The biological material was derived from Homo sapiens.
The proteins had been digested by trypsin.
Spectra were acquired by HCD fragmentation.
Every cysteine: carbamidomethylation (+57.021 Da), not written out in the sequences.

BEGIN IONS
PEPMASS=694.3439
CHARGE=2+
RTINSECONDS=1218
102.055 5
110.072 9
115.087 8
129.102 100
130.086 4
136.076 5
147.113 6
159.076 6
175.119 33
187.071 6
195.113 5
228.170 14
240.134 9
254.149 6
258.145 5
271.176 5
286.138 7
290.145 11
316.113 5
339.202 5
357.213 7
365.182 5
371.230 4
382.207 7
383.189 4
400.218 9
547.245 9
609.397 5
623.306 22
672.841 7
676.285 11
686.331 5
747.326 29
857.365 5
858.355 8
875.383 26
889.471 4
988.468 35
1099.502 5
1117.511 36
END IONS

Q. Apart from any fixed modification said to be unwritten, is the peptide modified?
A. Yes. What should be reported: carbamylation on the N-terminus.

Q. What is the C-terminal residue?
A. R, that is, arginine.

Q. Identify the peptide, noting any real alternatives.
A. [Carbamyl]-VKELQAEQEDR
Estimated confidence: 0.99

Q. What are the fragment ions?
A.
102.055 → imm. E
115.087 → a1
175.119 → y1
240.134 → int(KE-H2O)
254.149 → b2-NH3
258.145 → int(KE)
271.176 → b2
290.145 → y2
371.230 → int(KEL)
382.207 → b3-H2O
383.189 → b3-NH3
400.218 → b3
547.245 → y4
623.306 → y10²⁺
676.285 → y5
747.326 → y6
857.365 → y7-H2O
858.355 → y7-NH3
875.383 → y7
988.468 → y8
1099.502 → y9-H2O
1117.511 → y9

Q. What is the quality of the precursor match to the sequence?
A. Calculation gives m/z 694.3442, hence an error of -0.5 ppm.